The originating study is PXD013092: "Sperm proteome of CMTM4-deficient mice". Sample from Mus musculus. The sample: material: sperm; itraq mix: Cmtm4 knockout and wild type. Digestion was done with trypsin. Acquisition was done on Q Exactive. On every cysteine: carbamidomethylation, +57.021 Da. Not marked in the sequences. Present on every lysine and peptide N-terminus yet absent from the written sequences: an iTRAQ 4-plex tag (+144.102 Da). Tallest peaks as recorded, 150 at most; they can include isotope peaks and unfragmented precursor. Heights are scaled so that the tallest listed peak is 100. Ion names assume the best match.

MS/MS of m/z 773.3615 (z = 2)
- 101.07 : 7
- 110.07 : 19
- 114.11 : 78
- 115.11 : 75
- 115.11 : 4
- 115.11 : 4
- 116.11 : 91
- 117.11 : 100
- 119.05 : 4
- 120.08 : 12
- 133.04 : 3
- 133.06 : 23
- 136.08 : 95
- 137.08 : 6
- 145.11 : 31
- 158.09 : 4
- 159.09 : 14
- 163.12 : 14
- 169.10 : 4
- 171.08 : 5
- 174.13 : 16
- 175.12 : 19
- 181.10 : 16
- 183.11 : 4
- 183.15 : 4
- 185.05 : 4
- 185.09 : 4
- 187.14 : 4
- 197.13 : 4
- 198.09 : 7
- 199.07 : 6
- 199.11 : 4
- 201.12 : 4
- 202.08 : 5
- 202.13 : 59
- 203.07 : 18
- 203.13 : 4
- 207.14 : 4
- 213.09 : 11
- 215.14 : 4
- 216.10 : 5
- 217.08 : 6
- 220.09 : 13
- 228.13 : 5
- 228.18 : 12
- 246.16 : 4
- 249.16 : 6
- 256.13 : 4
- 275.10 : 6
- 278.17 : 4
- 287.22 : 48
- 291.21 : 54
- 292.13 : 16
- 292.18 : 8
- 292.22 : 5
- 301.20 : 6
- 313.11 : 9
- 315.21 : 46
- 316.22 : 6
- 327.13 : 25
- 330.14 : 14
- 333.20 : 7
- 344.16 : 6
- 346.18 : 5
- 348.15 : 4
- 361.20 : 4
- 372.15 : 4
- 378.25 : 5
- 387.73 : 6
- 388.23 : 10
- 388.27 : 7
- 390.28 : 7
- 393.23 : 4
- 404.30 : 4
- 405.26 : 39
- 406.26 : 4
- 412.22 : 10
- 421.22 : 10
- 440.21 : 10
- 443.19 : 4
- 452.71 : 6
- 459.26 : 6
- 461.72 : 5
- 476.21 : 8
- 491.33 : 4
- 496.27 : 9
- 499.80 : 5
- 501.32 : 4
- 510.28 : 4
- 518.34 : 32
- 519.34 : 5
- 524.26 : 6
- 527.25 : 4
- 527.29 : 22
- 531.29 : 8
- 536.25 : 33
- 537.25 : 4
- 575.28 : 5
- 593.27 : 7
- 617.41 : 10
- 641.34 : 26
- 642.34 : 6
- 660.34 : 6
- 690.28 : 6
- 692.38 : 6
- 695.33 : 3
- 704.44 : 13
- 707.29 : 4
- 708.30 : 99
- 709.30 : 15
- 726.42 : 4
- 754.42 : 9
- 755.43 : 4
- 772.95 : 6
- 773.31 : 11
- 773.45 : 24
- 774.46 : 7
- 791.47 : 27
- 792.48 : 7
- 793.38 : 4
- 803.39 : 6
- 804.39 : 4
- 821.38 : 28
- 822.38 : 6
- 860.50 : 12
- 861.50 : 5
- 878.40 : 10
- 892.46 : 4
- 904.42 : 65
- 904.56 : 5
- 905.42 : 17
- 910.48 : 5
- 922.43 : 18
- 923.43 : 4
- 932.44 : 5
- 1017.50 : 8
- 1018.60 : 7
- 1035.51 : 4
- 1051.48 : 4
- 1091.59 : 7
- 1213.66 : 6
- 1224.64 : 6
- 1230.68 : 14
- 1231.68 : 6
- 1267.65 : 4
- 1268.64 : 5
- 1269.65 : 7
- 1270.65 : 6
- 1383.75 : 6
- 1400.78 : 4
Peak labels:
133.06  y1 +N
220.09  y2 +S
348.15  y3 +Q
292.18  b1 +F
421.22  b2 +E
536.25  b3 +D
593.27  b4 +G
708.30  b5 +D
821.38  b6 +L
922.43  b7 +T
1035.51  b8 +L
202.08  y2-H2O
203.07  y2-NH3
330.14  y3-H2O
690.28  b5-H2O
904.42  b7-H2O
1017.50  b8-H2O
393.23  a2
793.38  a6
101.07  imm Q
120.08  imm F
136.08  imm Y
145.11  intact tag
114.11  reporter ion
115.11  reporter ion
115.11  reporter ion
115.11  reporter ion
116.11  reporter ion
117.11  reporter ion
137.08  imm Y M+1
537.25  b3 M+1
709.30  b5 M+1
822.38  b6 M+1
905.42  b7-H2O M+1
923.43  b7 M+1
Suggested sequence: FEDGDLTLYQSN (confident)
Monoisotopic mass: 1544.7117 Da
Neutral mass: 1544.708 Da
Order taken from the database: none